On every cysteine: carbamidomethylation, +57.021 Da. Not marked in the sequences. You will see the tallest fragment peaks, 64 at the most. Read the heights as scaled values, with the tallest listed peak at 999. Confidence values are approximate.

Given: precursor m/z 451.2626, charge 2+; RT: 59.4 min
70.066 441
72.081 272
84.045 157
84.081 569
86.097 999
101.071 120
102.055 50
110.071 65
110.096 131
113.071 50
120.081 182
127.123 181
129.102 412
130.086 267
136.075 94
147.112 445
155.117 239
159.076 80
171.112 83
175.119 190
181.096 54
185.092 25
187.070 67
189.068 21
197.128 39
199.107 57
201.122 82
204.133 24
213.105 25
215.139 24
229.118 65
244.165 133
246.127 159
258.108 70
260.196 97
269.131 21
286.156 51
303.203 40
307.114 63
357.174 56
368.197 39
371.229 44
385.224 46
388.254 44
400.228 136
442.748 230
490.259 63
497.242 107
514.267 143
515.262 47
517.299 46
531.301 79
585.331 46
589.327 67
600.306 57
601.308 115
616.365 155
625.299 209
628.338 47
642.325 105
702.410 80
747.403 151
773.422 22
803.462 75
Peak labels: 147.112 = y1 +K, 260.196 = y2 +L, 388.254 = y3 +Q, 517.299 = y4 +E, 616.365 = y5 +V, 747.403 = y6 +M, 155.117 = b1 +[Delta:H(2)C(2)]-K, 286.156 = b2 +M, 385.224 = b3 +V, 514.267 = b4 +E, 642.325 = b5 +Q, 129.102 = y1-H2O, 130.086 = y1-NH3, 371.229 = y3-NH3, 269.131 = b2-NH3, 368.197 = b3-NH3, 497.242 = b4-NH3, 625.299 = b5-NH3, 127.123 = a1, 442.748 = precursor-NH3++, 201.122 = internal VE-CO, 229.118 = internal VE, 258.108 = internal EQ, 357.174 = internal VEQ, 72.081 = immonium V, 84.045 = immonium E-H2O, 84.081 = immonium K-NH3, 86.097 = immonium L/I, 101.071 = immonium Q, 102.055 = immonium E
Putative peptide: [Delta:H(2)C(2)]-KMVEQLK, 90%
PTMs: an acetaldehyde adduct on the N-terminus
Precursor mass error: +0.4 ppm
Matched intensity: 65%
Backbone bonds with an ion: 6 of 6
Protein: Guanine nucleotide-binding protein G(I)/G(S)/G(O) subunit gamma-3 (Gng3, P63216)
Protein positions: 18-24
Organism: Mus musculus
Precursor neutral mass: 900.511 Da

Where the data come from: Organism(s): Mus musculus. Sample conditions: material: whole brain lysate immunoprecipitate; treatment: anti-Gαo IP, GDP; dose: 100 µM nucleotide; extract: gel plug in-gel tryptic digest. The sample was digested using trypsin. Analysis was carried out on Q Exactive Plus.